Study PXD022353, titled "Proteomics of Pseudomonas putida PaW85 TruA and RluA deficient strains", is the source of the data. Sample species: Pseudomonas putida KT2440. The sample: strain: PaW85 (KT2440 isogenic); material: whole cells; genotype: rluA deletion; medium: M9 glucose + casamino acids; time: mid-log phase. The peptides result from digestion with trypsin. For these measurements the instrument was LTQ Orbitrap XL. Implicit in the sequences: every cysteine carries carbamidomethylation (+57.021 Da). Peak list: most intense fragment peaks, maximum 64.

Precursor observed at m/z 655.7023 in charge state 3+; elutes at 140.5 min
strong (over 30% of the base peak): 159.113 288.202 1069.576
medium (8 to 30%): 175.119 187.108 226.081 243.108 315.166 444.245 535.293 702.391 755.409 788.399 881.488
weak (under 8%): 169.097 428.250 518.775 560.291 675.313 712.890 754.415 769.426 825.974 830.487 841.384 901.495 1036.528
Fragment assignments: 175.119: y1 +R | 288.202: y2 +L | 702.391: y5 +WID | 830.487: y6 +K | 712.890: y11 2+ | 769.426: y12 2+ +I | 825.974: y13 2+ +L | 187.108: b2 +SV | 315.166: b3 +Q | 428.250: b4 +L | 518.775: b9 2+ | 881.488: y14-NH3 2+ | 169.097: b2-H2O | 159.113: a2
Matches:
1. SVQLIKDHDVKWIDLR (prob. 0.99)
Modified residues: none
Elemental formula: C89H145N25O25
Mass error: +0.4 ppm
Backbone bonds with an ion: 9 of 15
Protein match: Glutamine synthetase (glnA, Q88CY3)
Position in protein: 4-19
Taxon: Pseudomonas putida